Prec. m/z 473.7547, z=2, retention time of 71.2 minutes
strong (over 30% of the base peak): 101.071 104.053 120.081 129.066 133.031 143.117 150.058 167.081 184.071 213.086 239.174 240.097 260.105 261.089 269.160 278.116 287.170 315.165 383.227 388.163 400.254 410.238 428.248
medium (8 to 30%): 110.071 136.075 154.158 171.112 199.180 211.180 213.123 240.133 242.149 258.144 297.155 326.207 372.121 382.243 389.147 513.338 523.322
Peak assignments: {"150.058": "y1", "278.116": "y2", "171.112": "b2", "258.144": "b3", "315.165": "b4", "428.248": "b5", "260.105": "y2-H2O", "261.089": "y2-NH3", "388.163": "y3-H2O", "389.147": "y3-NH3", "240.133": "b3-H2O", "297.155": "b4-H2O", "410.238": "b5-H2O", "523.322": "b6-H2O", "143.117": "a2", "287.170": "a4", "400.254": "a5", "101.071": "immonium Q", "104.053": "immonium M"}
Plausible peptides: {"LGSGLIQQM": 0.99}
Formula: C40H71N11O13S
Theoretical neutral mass: 945.4954 Da
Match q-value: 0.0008
From protein: DnaJ protein, putative (Bma-dnj-19, A0A4E9FHB4)
Species: Brugia malayi
Order not fixed by the main ion series: L1-G2, I6-Q7

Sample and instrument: The biological source of the sample is Brugia malayi. Sample conditions: material: microfilariae; time: microfilariae; treatment: PNGase F deglycosylation in 18O water; extract: total tryptic peptides (no enrichment). The protease here was trypsin. Mass spectrometer: Q Exactive. Fragmentation method: HCD.